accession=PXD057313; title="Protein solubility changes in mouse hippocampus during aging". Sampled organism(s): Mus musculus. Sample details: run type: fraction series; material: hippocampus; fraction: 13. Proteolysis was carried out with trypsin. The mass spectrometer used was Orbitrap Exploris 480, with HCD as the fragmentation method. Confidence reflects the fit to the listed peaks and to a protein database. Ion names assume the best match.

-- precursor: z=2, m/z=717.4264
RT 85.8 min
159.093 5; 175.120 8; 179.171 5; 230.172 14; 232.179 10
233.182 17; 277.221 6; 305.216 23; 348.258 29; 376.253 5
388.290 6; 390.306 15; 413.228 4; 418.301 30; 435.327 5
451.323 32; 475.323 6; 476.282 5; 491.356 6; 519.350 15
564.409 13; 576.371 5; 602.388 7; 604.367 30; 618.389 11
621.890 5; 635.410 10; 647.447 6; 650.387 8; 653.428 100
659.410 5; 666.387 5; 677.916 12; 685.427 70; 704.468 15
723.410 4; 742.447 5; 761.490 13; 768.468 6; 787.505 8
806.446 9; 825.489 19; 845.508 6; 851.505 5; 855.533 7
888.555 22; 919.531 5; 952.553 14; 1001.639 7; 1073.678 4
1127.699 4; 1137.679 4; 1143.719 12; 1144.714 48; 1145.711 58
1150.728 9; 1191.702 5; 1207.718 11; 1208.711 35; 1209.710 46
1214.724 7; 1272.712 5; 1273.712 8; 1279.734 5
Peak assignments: 305.216 -> intact tag | 390.306 -> a1 | 418.301 -> b1 | 451.323 -> y1 | 491.356 -> a2 | 519.350 -> b2 | 564.409 -> y2 | 602.388 -> b3-CH4SO | 647.447 -> y3-CH4SO | 659.410 -> b4-CH4SO | 666.387 -> b3 | 685.427 -> precursor-CH4SO 2+ | 704.468 -> y4-CH4SO | 723.410 -> b4 | 768.468 -> y4 | 806.446 -> b5-CH4SO | 851.505 -> y5-CH4SO | 919.531 -> b6-CH4SO | 952.553 -> y6-CH4SO
Top hit: [TMTpro]-LTM[Oxidation]GM[Oxidation]LK[TMTpro]
Reliability: high, 90%
Modified residues: a TMTpro tag on the N-terminus, oxidation on M3, oxidation on M5 and a TMTpro tag on K7
Chemical formula: C50[13C]14H114N10[15N]4O17S2
Error: +7.2 ppm
Explained intensity: 30%
Backbone bonds with an ion: 6 of 6
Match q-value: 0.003
Order not shown by the fragments: none